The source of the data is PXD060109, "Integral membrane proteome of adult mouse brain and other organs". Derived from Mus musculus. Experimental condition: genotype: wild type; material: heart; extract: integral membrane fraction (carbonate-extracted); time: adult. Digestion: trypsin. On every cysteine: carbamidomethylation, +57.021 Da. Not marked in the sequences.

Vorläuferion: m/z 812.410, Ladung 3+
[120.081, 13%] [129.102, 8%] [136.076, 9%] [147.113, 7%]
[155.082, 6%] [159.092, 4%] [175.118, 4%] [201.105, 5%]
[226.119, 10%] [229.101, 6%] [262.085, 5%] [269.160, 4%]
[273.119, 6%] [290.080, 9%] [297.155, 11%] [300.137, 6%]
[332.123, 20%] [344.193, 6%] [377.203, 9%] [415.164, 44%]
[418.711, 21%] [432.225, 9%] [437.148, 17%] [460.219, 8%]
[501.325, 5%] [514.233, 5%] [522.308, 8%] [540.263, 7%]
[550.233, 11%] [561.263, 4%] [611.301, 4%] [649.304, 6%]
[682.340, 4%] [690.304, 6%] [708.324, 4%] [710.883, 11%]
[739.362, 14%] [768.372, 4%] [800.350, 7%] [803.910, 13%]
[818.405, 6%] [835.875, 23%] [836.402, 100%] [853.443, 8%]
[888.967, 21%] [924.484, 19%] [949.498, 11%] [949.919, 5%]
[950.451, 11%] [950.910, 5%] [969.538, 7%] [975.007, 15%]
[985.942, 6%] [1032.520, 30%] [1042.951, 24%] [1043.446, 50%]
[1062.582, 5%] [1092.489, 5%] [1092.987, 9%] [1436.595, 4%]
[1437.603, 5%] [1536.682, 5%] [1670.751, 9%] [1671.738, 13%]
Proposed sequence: GTGGVDTAAVADVYDISNIDRIGR
Confidence: probable
PTMs: none; Intensity explained: 20%; Bonds covered: 11 of 23; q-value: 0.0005; From protein: Creatine kinase S-type, mitochondrial (Ckmt2, Q6P8J7); Residues: 355-378; Protein's organism: Mus musculus; Precursor neutral mass: 2434.208 Da
Peak identities:
- 136.08: Imm-Y
- 175.12: y1
- 273.12: b4
- 501.33: y4
- 522.31: y9 2+
- 710.88: y12 2+
- 803.91: y14 2+
- 853.44: y15 2+
- 888.97: y16 2+
- 924.48: y17 2+
- 975.01: y18 2+
- 1032.52: y19 2+